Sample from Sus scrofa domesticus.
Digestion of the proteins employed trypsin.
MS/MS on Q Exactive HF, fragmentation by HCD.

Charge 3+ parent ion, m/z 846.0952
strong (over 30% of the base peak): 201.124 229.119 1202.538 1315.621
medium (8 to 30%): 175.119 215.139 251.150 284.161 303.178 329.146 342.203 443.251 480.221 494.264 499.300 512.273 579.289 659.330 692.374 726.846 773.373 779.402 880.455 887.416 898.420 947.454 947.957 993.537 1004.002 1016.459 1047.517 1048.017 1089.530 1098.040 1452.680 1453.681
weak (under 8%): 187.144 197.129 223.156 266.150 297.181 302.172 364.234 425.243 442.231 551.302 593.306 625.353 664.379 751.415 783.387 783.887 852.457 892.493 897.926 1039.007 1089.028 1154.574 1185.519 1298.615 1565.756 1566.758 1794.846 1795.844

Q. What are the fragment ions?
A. 201.124 (a2); 1202.538 (y10); 229.119 (b2); 1315.621 (y11); 1452.680 (y12); 1453.681 (y12 13C); 499.300 (y5); 1016.459 (y9); 887.416 (y8); 1098.040 (y19++); 947.957 (y16++ 13C); 1048.017 (y18++ 13C); 342.203 (b3); 947.454 (y16++); 284.161 (internal ITS-H2O); 1047.517 (y18++); 773.373 (y7); 303.178 (y3); 512.273 (b5-H2O); 443.251 (b4); 726.846 (y12++); 215.139 (internal IT); 251.150 (internal LH); 1004.002 (y17++); 480.221 (internal NDLH); 898.420 (y15++ 13C); 659.330 (y6); 1089.530 (y19-NH3++); 175.119 (y1); 329.146 (internal VND); 783.887 (y13++ 13C); 1154.574 (y20++); 1185.519 (y10-NH3); 1795.844 (y15 13C); 223.156 (internal LH-CO); 1566.758 (y13 13C); 425.243 (b4-H2O); 1565.756 (y13); 187.144 (internal IT-CO); 783.387 (y13++); 1794.846 (y15); 302.172 (internal ITS); 897.926 (y15++); 197.129 (internal PV); 1039.007 (y18-NH3++); 442.231 (internal IVND); 625.353 (b6-H2O); 1089.028 (y19-H2O++); 364.234 (internal LHI)

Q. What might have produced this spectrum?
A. DIITSIVNDLHIWENNC[+57.0215]PVGAR (confident, 99%)

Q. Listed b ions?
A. b2, b3 and b4.

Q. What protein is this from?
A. Collagen alpha-5(VI) chain (COL6A5, A0A8D1H7U8), residues 1772 to 1793; it is shared, with other genes numbering 5.

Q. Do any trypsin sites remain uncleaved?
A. None were missed.